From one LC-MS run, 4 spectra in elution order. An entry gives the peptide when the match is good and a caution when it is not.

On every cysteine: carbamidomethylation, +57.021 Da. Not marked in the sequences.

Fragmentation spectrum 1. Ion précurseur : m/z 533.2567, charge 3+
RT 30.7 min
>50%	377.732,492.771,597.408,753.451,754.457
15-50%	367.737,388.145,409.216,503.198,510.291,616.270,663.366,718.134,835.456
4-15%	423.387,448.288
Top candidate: MQNELM(+15.99)TATNSLTK
Probability correct: 85%
Lower-ranked matches: none of these - 15%
Elemental formula: C64H112N18O25S2
Theoretical neutral mass: 1596.7487 Da
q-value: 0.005
Order not fixed by the main ion series: M1-E4, T7-A8, T9-K14
Peak labels: 503.198 is b4 | 616.270 is b5 | 663.366 is y6 | 835.456 is y8

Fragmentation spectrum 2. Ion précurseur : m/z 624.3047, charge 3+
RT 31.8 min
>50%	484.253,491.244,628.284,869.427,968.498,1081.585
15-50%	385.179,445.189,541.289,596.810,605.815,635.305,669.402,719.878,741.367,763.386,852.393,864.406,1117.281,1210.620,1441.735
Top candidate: no peptide assigned

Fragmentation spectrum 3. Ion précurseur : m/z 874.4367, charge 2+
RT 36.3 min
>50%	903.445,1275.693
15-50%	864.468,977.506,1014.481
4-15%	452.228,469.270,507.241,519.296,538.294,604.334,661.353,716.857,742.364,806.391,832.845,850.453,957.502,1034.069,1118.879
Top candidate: no reliable match

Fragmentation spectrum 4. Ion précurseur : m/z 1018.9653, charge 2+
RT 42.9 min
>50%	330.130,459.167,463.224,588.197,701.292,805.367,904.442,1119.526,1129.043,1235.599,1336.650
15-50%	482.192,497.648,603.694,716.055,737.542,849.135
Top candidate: (-17.03)-QM(+15.99)AEEITSMLVADGVSNDK
Probability correct: 90%
Elemental formula: C83H137N21O34S2
Theoretical neutral mass: 2035.9078 Da
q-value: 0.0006
From protein: F9L1.8 protein (FNRL, Q9XI55)
Protein positions: 272-290
Order not fixed by the main ion series: Q1-E5, S8-L10, A12-V15, S16-K19
Peak labels: 330.130 is internal AEE | 463.224 is y4 | 588.197 is b5 | 701.292 is b6 | 805.367 is y8 | 904.442 is y9 | 1235.599 is y12 | 1336.650 is y13

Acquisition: The sample material stems from Arabidopsis thaliana. The sample: strain: Col-0; time: 2.5 weeks growth; medium: soil, 16 hour photoperiod. Cleavage enzyme: trypsin. Which instrument? Q Exactive.